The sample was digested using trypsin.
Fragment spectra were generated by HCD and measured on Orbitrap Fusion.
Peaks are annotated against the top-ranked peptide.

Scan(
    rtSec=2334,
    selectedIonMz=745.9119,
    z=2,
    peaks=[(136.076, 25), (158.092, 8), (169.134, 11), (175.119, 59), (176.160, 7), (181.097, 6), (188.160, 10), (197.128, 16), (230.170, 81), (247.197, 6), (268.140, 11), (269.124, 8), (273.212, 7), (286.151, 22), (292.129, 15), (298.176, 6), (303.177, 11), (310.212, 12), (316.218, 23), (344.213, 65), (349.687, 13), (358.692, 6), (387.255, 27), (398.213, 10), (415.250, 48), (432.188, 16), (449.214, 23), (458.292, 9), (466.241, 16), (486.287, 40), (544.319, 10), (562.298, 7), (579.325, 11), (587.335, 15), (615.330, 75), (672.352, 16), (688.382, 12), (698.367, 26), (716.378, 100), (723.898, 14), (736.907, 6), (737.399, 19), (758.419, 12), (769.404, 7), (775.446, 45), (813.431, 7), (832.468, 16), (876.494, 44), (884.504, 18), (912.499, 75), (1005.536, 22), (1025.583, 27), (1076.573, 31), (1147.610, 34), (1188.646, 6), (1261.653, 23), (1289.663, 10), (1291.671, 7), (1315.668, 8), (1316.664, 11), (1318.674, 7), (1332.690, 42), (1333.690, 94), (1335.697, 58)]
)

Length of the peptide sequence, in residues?
The peptide is 11 residues long.

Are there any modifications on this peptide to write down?
Yes, specifically a TMT 6/10/11-plex tag on the N-terminus.

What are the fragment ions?
* 175.119 = y1
* 303.177 = y2
* 466.241 = y3
* 579.325 = y4
* 775.446 = y6
* 876.494 = y7
* 1005.536 = y8
* 1076.573 = y9
* 1147.610 = y10
* 344.213 = b1
* 415.250 = b2
* 486.287 = b3
* 615.330 = b4
* 716.378 = b5
* 813.431 = b6
* 912.499 = b7
* 1025.583 = b8
* 1188.646 = b9
* 158.092 = y1-NH3
* 286.151 = y2-NH3
* 449.214 = y3-NH3
* 562.298 = y4-NH3
* 758.419 = y6-NH3
* 698.367 = b5-H2O
* 316.218 = a1
* 387.255 = a2
* 458.292 = a3
* 587.335 = a4
* 688.382 = a5
* 884.504 = a7
* 736.907 = parent-H2O 2+
* 737.399 = parent-NH3 2+
* 169.134 = internal PV-CO
* 197.128 = internal PV
* 292.129 = internal YQ
* 298.176 = internal TPV
* 310.212 = internal PVI
* 136.076 = imm. Y
* 230.170 = whole tag

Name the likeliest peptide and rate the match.
(tmt)-NAAETPVIYQR 99%

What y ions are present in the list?
y1, y2, y3, y4, y6, y7, y8, y9 and y10.

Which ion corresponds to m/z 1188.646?
The ion b9 accounts for m/z 1188.646: the first 9 residues (NAAETPVIY), charge 1+.

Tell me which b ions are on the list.
b1, b2, b3, b4, b5, b6, b7, b8 and b9.